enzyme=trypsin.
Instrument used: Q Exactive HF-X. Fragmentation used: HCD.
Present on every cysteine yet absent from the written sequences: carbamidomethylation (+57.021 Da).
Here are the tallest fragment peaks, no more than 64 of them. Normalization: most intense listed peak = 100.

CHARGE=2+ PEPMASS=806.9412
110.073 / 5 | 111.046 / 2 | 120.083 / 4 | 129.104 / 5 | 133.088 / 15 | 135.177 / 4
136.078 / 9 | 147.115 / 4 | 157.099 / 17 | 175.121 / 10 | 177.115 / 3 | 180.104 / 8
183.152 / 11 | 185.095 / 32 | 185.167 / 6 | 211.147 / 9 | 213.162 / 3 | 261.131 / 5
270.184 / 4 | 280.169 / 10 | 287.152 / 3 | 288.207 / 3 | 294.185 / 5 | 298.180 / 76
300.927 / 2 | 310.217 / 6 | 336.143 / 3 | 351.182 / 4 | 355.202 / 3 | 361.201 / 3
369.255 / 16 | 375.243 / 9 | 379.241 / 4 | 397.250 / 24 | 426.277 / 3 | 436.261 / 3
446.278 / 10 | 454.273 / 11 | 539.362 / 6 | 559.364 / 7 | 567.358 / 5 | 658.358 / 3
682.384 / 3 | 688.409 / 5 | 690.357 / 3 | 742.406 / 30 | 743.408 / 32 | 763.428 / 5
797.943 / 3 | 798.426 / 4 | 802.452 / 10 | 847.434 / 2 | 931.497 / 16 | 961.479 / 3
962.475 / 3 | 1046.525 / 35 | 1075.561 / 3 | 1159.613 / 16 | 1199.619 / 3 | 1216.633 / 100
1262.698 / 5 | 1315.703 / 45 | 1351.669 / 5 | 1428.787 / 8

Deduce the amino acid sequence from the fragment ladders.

Converting the precursor at m/z 806.9412 (2+) to neutral mass gives 1611.868 Da.

y ladder from the C-terminus, baseline water + proton = 19.018:
y1 175.121: +156.103 = R
y2 288.207: +113.086 = L/I
y3 375.243: +87.036 = S
y4 446.278: +71.035 = A
y5 559.364: +113.086 = L/I
y6 688.409: +129.045 = E
y7 802.452: +114.043 = N
y8 931.497: +129.045 = E
y9 1046.525: +115.028 = D
y10 1159.613: +113.088 = L/I
y11 1216.633: +57.020 = G
y12 1315.703: +99.070 = V
y13 1428.787: +113.084 = L/I
From the last y ion up to MH+: 184.09 = a gap that fits P + S (order open)

b ladder (N-terminus first), start = proton (1.007):
b2 185.095: +184.088 = a gap that fits P + S (order open)
b3 298.180: +113.085 = L/I
b4 397.250: +99.070 = V
b5 454.273: +57.023 = G
b6 567.358: +113.085 = L/I
b7 682.384: +115.026 = D

Putting the steps together: [gap 184.088]LVGLDENELASLR. This is not a full sequence. I and L are not distinguished.

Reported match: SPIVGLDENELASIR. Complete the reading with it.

184.088: SP, 184.085 by calculation
The whole peptide comes to 1611.847 Da, against 1611.868 measured.

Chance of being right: 0.99
What each peak is:
* 157.099 = a2+
* 175.121 = y1+
* 183.152 = int PI-CO
* 185.095 = b2+
* 185.167 = int IV-CO
* 211.147 = int PI
* 213.162 = int IV
* 270.184 = a3+
* 280.169 = b3-H2O+
* 288.207 = y2+
* 298.180 = b3+
* 310.217 = int PIV
* 369.255 = a4+
* 375.243 = y3+
* 379.241 = b4-H2O+
* 397.250 = b4+
* 426.277 = a5+
* 436.261 = b5-H2O+
* 446.278 = y4+
* 454.273 = b5+
* 539.362 = a6+
* 559.364 = y5+
* 567.358 = b6+
* 658.358 = y12++
* 682.384 = b7+
* 688.409 = y6+
* 763.428 = y14++
* 797.943 = precursor-H2O++
* 798.426 = precursor-NH3++
* 802.452 = y7+
* 931.497 = y8+
* 1046.525 = y9+
* 1159.613 = y10+
* 1216.633 = y11+
* 1315.703 = y12+
* 1428.787 = y13+